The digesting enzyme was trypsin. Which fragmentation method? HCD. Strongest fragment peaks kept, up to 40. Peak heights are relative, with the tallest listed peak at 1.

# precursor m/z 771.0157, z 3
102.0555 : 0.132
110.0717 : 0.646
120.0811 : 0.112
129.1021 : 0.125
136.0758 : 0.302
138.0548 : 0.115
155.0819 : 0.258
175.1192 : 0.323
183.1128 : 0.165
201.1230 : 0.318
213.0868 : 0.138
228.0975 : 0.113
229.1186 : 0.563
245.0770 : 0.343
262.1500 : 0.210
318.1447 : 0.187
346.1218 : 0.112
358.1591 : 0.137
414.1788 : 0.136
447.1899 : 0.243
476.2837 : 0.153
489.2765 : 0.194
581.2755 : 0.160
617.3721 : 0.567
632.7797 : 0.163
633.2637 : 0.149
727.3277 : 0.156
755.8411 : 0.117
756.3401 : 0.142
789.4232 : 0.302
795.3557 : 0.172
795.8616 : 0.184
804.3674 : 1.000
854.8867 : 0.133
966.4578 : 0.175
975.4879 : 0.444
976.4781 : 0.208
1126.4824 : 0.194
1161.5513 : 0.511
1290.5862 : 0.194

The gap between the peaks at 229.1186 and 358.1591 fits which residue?
The gap amounts to 129.0405; the matching residue is glutamate (E) at residue mass 129.0426.

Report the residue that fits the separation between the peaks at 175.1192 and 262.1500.
For a gap of 87.0308, the match is serine (S), with residue mass 87.0320.

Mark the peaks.
175.1192 (y1), 262.1500 (y2), 489.2765 (y4), 617.3721 (y5), 789.4232 (y7), 975.4879 (y9), 1161.5513 (y11), 581.2755 (y11++), 1290.5862 (y12), 727.3277 (y13++), 755.8411 (y14++), 804.3674 (y15++), 854.8867 (y16++), 229.1186 (b2), 358.1591 (b3), 795.3557 (y15-H2O++), 795.8616 (y15-NH3++), 201.1230 (a2), 155.0819 (int. PG), 245.0770 (int. DE), 318.1447 (int. PGY), 346.1218 (int. DET), 447.1899 (int. PGYE), 102.0555 (imm(E)), 136.0758 (imm(Y)), 756.3401 (y14++ isotope)

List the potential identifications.
IDETGSTPGYEGEGEGDKNISR
Confidence: high